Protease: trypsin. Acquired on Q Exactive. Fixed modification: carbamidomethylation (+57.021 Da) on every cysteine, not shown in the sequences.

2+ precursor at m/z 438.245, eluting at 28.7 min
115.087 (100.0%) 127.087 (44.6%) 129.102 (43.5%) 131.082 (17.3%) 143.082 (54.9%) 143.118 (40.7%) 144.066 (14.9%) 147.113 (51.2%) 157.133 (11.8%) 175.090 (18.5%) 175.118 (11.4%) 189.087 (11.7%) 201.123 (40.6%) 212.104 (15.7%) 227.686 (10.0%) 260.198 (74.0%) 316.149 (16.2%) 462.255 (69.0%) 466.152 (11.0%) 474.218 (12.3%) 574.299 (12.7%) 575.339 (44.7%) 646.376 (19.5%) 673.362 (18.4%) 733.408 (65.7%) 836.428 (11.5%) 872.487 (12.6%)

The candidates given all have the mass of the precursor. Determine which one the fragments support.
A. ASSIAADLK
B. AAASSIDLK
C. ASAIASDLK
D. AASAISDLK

Choose D, AASAISDLK. How many b and y ions does each candidate match? 2 for A, 5 for B, 4 for C and 7 for D.

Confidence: very strong
Peaks accounted for:
115.087,a2
260.198,y2
462.255,y4
733.408,y7
143.082,b2
147.113,y1
575.339,y5
129.102,y1-H2O
201.123,internal IS
646.376,y6
316.149,internal ISD
212.104,b3-H2O